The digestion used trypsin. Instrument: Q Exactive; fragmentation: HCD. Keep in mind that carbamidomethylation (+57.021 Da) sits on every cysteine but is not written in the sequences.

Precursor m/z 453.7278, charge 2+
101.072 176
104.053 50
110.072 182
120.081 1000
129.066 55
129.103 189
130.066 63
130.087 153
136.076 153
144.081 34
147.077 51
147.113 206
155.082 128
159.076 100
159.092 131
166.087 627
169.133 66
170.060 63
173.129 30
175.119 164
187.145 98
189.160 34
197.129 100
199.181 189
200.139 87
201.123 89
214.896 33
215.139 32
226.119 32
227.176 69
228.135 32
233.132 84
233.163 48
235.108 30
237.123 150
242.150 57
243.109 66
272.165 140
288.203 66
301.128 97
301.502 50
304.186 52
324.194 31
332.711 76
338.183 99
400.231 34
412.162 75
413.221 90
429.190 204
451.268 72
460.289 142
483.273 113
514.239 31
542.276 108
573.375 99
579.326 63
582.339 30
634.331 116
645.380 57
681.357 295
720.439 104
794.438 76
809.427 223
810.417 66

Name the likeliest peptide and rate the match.
WNQLQAF
Confidence in the match: probable, 95%

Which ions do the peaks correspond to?
101.072 imm Q
120.081 imm F
159.092 imm W
166.087 y1+
237.123 y2+
301.128 b2+
412.162 b3-NH3+
429.190 b3+
542.276 b4+